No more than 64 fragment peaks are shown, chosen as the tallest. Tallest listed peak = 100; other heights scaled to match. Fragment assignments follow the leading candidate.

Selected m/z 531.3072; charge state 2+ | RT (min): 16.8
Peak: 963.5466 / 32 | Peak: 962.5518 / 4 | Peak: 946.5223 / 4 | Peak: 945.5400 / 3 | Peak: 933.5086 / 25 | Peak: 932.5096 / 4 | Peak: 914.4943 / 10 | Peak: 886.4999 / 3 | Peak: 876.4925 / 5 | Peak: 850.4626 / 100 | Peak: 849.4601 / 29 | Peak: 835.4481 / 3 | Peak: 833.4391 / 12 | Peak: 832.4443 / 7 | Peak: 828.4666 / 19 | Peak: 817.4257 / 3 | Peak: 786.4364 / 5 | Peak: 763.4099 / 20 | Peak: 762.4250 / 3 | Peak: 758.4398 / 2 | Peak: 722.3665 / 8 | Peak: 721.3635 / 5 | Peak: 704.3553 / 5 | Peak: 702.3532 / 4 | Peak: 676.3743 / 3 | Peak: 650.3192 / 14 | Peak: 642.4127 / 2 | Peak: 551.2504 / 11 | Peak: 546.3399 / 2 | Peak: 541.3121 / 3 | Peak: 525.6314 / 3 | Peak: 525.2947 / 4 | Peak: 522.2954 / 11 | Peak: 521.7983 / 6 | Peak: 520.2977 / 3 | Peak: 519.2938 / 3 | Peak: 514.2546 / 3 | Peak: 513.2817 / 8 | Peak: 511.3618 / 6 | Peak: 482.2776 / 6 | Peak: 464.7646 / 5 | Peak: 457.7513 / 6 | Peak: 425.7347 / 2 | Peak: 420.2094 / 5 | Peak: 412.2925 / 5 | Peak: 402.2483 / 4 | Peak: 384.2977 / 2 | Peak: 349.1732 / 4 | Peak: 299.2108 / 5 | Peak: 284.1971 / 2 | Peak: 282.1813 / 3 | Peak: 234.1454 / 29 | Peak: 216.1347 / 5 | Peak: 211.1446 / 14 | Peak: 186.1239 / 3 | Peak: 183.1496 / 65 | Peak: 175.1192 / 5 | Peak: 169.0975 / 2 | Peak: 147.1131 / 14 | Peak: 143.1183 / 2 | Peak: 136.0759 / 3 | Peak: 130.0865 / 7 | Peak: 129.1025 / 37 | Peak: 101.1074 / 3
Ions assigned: y1 +K = 147.1131, y2 +S = 234.1454, y3 +D = 349.1732, y4 +A = 420.2094, y5 +M = 551.2504, y6 +V = 650.3192, y7 +L = 763.4099, y8 +I = 876.4925, y9 +G = 933.5086, b2 +KG = 186.1239, b3 +I = 299.2108, b4 +L = 412.2925, b5 +V = 511.3618, b8 +MAD = 828.4666, y1-H2O = 129.1025, y1-NH3 = 130.0865, y2-H2O = 216.1347, b2-NH3 = 169.0975, b3-NH3 = 282.1813, a1 = 101.1074, a4 = 384.2977, p-H2O++ = 522.2954, GIL internal = 284.1971
Assignment: KGILVMADSK
Confidence: confident, 99%
Next best: none in contention
Mods: none
Chemical formula: C46H84N12O14S
Precursor error: +4.5 ppm
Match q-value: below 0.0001
Taxon: Methanococcus maripaludis
Observed mass: 1060.600 Da

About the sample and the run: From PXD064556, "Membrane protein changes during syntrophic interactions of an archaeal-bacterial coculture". Species listed for the study: Nitratidesulfovibrio vulgaris str. Hildenborough and Methanococcus maripaludis S2. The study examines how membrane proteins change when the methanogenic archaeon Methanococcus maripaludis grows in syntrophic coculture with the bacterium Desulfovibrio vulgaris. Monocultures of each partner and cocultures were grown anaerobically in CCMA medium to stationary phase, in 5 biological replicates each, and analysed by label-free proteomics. Experimental condition: treatment: monoculture; material: whole cells; medium: CCMA medium, anaerobic, 37 °C; time: stationary phase. Proteins were digested with trypsin. Instrument: Orbitrap Exploris 480 (fragmentation by HCD).